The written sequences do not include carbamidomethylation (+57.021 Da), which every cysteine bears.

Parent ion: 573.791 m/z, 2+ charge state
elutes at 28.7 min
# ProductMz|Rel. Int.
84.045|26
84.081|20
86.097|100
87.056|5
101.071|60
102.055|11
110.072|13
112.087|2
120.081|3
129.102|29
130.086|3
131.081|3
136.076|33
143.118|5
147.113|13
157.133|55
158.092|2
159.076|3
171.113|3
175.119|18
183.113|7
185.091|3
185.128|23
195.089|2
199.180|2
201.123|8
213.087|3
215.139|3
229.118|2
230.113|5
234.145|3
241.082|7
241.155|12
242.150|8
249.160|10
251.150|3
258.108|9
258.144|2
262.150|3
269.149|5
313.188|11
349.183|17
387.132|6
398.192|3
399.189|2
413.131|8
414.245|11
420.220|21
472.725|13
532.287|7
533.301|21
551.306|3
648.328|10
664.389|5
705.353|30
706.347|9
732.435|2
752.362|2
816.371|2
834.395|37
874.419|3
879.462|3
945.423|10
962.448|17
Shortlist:
* ALQEGDLASSR (99%)
Modifications: none | Elemental formula: C46H79N15O19 | Calculated monoisotopic mass: 1145.5677 Da | Taxon: Homo sapiens | Neutral mass: 1145.567 Da
Marked peaks:
84.045	imm E-H2O
86.097	imm L/I
101.071	imm Q
102.055	imm E
112.087	imm R-NH3
131.081	int AS-CO
157.133	a2
158.092	y1-NH3
159.076	int AS
175.119	y1
185.128	b2
201.123	int DL-CO
229.118	int DL
230.113	int QE-CO
242.150	int LQ
258.108	int QE
262.150	y2
313.188	b3
349.183	y3
420.220	y4
472.725	y9-H2O++
533.301	y5
648.328	y6
705.353	y7
834.395	y8
945.423	y9-NH3
962.448	y9

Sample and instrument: Species sampled: Homo sapiens. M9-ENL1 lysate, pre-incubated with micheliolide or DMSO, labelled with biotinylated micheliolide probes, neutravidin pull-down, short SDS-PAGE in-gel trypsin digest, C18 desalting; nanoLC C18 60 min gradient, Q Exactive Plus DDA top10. Sample conditions: strain: M9-ENL1; material: cell lysate; extract: neutravidin pull-down with biotinylated micheliolide probe. Peptides were generated by digestion with trypsin. The measurements used Q Exactive Plus as the mass spectrometer and HCD for fragmentation.